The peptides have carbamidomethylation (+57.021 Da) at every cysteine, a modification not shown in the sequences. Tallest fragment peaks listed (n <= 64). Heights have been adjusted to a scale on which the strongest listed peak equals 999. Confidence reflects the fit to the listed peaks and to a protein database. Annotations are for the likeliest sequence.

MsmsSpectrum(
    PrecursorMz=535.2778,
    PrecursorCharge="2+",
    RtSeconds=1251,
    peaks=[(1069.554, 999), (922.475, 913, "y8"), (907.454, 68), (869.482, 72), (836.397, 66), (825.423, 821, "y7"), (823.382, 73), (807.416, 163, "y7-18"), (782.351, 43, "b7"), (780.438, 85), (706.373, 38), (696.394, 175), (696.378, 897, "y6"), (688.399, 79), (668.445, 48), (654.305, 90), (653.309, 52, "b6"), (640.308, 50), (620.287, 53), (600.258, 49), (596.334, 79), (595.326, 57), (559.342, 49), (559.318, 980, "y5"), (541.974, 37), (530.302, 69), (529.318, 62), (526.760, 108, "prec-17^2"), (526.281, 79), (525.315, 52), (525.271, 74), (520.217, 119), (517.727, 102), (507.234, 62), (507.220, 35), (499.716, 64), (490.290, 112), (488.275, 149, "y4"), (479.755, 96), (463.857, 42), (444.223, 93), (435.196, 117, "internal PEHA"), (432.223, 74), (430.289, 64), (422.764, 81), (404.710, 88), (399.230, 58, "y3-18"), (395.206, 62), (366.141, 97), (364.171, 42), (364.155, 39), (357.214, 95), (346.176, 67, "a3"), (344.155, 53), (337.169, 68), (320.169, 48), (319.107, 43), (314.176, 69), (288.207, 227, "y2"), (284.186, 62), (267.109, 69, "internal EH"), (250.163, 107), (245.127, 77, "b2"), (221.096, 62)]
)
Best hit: FPEHAAEIR - very strong, 99%
Modifications: none
Calculated mass: 1068.5352 Da
Cleavages seen: 7 of 8
Protein match: Haloacid dehalogenase superfamily, subfamily IA (CCNA_03429, A0A0H3CEW8)
Position in protein: 69-77
Observed mass: 1068.541 Da
Order not shown by the fragments: I8-R9

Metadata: Species: Caulobacter vibrioides NA1000. Experimental condition: strain: NA1000; material: whole cells. The peptides result from digestion with trypsin. The instrument in this experiment was timsTOF Pro.